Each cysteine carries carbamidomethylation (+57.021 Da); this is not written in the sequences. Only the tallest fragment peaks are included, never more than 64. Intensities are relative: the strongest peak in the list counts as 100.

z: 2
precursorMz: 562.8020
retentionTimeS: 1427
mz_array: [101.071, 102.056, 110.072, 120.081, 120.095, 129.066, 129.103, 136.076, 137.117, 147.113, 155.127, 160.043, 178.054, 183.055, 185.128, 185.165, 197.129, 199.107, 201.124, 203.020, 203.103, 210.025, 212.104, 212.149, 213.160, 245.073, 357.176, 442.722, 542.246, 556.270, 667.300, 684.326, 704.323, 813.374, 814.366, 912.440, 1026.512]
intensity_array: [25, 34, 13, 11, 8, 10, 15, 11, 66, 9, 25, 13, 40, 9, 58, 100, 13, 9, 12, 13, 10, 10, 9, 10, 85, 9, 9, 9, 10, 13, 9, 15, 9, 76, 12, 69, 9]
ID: VLVEQQQDR(+10) (99%)
Error: +3.0 ppm
Bond coverage: 5 of 8
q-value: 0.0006
Protein: Protein DDI1 homolog 2 (DDI2, Q5TDH0)
Neutral mass: 1123.589 Da
Order not shown by the fragments: V1-L2, Q6-D8
Explained peaks: Imm-Q at 101.071, Imm-E at 102.056, y1+ at 185.128, a2+ at 185.165, b2+ at 213.160, internal VEQ at 357.176, y4+ at 556.270, y5-NH3+ at 667.300, y5+ at 684.326, y6+ at 813.374, y7+ at 912.440

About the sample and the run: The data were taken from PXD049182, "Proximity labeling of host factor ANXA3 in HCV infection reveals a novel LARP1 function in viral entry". The study looks for host proteins near annexin A3 (ANXA3) in hepatitis C virus-infected hepatoma cells, using BioID2 proximity labeling with SILAC quantification. ANXA3-BioID2 or BioID2-only cells, HCV-infected or uninfected, were biotin-labeled. Sample details: organism: Homo sapiens; hepatitis C virus; strain: Huh7.5; material: cell lysate streptavidin pull-down; extract: biotinylated proteins, streptavidin enrichment, in-gel trypsin digest. Proteins were subjected to digestion with trypsin. Which instrument and fragmentation? Q Exactive and HCD.